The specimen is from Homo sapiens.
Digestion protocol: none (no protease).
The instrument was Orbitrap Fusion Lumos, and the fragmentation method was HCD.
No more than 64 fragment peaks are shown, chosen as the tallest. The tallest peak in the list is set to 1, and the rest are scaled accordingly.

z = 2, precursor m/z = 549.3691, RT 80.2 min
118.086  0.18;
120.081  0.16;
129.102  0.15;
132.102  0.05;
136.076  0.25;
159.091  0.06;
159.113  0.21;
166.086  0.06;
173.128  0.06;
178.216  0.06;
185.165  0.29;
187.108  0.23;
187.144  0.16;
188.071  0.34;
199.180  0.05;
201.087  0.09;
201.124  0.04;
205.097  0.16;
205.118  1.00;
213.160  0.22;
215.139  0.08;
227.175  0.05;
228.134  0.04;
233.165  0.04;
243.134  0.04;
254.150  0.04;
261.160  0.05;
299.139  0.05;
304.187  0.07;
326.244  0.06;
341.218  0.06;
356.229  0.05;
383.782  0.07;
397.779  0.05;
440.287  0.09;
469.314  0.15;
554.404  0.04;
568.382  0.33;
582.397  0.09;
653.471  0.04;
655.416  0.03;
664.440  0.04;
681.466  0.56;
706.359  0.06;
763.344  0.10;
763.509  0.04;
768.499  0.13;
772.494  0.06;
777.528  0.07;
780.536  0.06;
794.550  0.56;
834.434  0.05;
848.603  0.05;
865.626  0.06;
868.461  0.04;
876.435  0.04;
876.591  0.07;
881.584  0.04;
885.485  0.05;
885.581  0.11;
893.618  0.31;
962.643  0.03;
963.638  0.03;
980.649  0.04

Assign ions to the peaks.
118.09  y1
205.12  y2
304.19  y3
772.49  y7
885.58  y8
213.16  b2
326.24  b3
568.38  b5
681.47  b6
794.55  b7
397.78  b7^2+
893.62  b8
980.65  b9
187.11  y2-H2O
664.44  b6-NH3
777.53  b7-NH3
876.59  b8-NH3
962.64  b9-H2O
185.17  a2
653.47  a6
865.63  a8
199.18  internal LI-CO
227.18  internal LI
228.13  internal NL
341.22  internal NLL
356.23  internal IKN
440.29  internal NLLV
469.31  internal LIKN
963.64  b9-H2O 13C

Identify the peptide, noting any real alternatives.
VLIKNLLVSV
Conf.: 0.99

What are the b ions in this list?
b2, b3, b5, b6, b7, b8 and b9.

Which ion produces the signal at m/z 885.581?
m/z 885.581 is assigned as y8, that is, the last 8 residues (IKNLLVSV), charge 1+.